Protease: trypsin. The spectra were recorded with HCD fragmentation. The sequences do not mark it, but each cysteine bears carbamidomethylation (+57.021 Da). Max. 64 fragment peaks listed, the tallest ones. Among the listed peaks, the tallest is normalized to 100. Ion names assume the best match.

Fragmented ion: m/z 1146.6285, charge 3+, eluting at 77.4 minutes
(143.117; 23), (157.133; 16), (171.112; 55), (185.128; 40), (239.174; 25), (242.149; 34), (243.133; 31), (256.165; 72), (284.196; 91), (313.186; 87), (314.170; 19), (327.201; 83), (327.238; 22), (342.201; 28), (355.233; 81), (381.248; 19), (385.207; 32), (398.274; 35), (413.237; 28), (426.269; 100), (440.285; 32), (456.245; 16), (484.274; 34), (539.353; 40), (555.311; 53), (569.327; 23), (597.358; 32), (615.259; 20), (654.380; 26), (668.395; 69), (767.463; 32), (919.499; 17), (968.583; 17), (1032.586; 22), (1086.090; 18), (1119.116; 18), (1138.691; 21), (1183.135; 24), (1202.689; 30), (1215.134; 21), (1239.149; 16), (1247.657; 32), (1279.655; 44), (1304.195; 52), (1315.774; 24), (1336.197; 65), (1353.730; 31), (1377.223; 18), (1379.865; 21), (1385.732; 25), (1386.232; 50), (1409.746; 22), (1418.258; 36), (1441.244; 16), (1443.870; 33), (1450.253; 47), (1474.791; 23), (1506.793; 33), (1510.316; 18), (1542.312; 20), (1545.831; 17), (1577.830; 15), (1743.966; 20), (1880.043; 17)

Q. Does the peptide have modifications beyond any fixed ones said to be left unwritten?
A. Yes. Modification entry: oxidation on M30.

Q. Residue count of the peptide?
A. 31 residues.

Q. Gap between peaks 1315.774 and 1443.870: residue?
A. Between the peaks lies a gap of 128.096, matching lysine (K), for which the residue mass is 128.095.

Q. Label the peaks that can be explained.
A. y7 = 919.50; y8 +I = 1032.59; y10 +GI = 1202.69; y11 +L = 1315.77; y12 +K = 1443.87; y15 +NAD = 1743.97; y19++ = 1086.09; y21++ +EE = 1215.13; y22++ +E = 1279.66; y23++ +L = 1336.20; y24++ +V = 1385.73; y25++ +E = 1450.25; y26++ +L = 1506.79; y27++ +A = 1542.31; y28++ +A = 1577.83; b2 +VA = 171.11; b3 +I = 284.20; b4 +A = 355.23; b5 +A = 426.27; b6 +L = 539.35; b7 +E = 668.40; b8 +V = 767.46; y8-CH4SO = 968.58; y10-CH4SO = 1138.69; y12-CH4SO = 1379.87; y17-CH4SO = 1880.04; y21-CH4SO++ = 1183.14; y22-CH4SO++ = 1247.66; y23-CH4SO++ = 1304.20; y24-CH4SO++ = 1353.73; y24-NH3++ = 1377.22; y25-CH4SO++ = 1418.26; y25-H2O++ = 1441.24; y26-CH4SO++ = 1474.79; y27-CH4SO++ = 1510.32; y28-CH4SO++ = 1545.83; a2 = 143.12; a4 = 327.24; a5 = 398.27; internal AI-CO = 157.13; internal AI = 185.13; internal LE = 243.13; internal AIA = 256.17; internal ALE = 314.17; internal AIAA = 327.20; internal LEV = 342.20; internal AALE = 385.21; internal ALEV = 413.24; y24++ isotope = 1386.23

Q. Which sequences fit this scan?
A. VAIAALEVLEEENLAENADKLGIILRNELM(+15.99)K
Match confidence: firm, 99%
Alternative assignments: nothing close

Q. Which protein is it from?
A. Ornithine aminotransferase, mitochondrial (OAT, P04181), residues 332 to 362.

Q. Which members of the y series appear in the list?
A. y7, y8, y10, y11, y12, y15, y19, y21, y22, y23, y24, y25, y26, y27 and y28.